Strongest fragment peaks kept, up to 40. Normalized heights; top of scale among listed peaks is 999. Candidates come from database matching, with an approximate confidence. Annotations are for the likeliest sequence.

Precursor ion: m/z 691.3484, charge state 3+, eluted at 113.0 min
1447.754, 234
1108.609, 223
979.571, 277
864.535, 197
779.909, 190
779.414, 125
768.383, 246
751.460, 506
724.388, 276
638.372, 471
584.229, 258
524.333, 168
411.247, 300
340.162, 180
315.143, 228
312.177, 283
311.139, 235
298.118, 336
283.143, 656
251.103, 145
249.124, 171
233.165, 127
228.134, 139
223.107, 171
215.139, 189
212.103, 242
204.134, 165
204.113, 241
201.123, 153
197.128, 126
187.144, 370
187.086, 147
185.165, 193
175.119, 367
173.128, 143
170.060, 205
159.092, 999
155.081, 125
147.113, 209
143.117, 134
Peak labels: 175.119 is y_1 +R; 312.177 is y_2 +H; 411.247 is y_3 +V; 524.333 is y_4 +I; 638.372 is y_5 +N; 751.460 is y_6 +L; 864.535 is y_7 +I; 979.571 is y_8 +D; 1108.609 is y_9 +E; 1447.754 is y_12 +PNQ; 724.388 is y_12(2+); 311.139 is b_2 +FY; 779.414 is y_13-H2O(2+); 779.909 is y_13-NH3(2+); 283.143 is a_2; 212.103 is int. PN; 228.134 is int. LN; 315.143 is int. WQ; 340.162 is int. QPN; 584.229 is int. PNQED; 159.092 is imm(W)
Putative peptide: FYWQPNQEDILNIVHR
Est. probability: 99%
Alternative assignments: none in contention
Formula: C96H138N26O26 | Monoisotopic mass: 2071.0276 Da | Intensity explained: 65% | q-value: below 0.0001 | Protein's organism: Glycine max | Residues whose order the peaks leave open: F1-Y2, W3-Q4, P5-Q7

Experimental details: This sample is of Glycine max origin. Experimental condition: material: leaf; setting: growth chamber, vermiculite; time: 28 days after planting. Proteolysis was carried out with trypsin. Analysis was carried out on Q Exactive HF.